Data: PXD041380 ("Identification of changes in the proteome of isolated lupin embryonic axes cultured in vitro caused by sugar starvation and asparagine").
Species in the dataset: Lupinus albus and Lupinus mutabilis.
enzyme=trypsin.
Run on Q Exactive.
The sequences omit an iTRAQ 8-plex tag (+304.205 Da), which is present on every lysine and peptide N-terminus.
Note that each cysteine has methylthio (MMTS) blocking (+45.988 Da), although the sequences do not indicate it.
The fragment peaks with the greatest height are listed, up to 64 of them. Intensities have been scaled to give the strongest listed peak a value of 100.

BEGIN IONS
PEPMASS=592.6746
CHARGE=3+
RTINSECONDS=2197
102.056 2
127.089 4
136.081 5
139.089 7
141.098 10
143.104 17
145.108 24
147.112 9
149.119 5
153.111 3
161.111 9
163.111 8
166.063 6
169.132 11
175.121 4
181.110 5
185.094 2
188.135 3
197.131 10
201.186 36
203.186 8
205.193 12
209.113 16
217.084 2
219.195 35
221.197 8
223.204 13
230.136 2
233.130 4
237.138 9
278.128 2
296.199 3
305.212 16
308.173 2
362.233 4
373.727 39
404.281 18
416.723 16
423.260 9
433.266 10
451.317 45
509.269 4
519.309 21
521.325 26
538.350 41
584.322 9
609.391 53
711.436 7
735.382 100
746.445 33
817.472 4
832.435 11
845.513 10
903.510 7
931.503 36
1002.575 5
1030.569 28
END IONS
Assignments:
m/z 296.199: int(PVV)
m/z 305.212: whole tag
m/z 308.173: int(VHA)
m/z 373.727: y4++
m/z 404.281: b1+
m/z 423.260: y5++
m/z 451.317: y1+
m/z 519.309: b2+
m/z 521.325: y7++
m/z 538.350: y2+
m/z 584.322: b8++
m/z 609.391: y3+
m/z 735.382: b4+
m/z 746.445: y4+
m/z 832.435: b5+
m/z 845.513: y5+
m/z 903.510: a6+
m/z 931.503: b6+
m/z 1002.575: a7+
m/z 1030.569: b7+
Candidate: VDTDPVVHASK (prob. 99%)
Mods: only the fixed ones
Molecular formula: C64[13C]14H130N20[15N]2O24
Monoisotopic mass: 1775.0039 Da
Precursor error: -1.1 ppm
Matched intensity: 60%
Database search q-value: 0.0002
Residues whose order the peaks leave open: T3-D4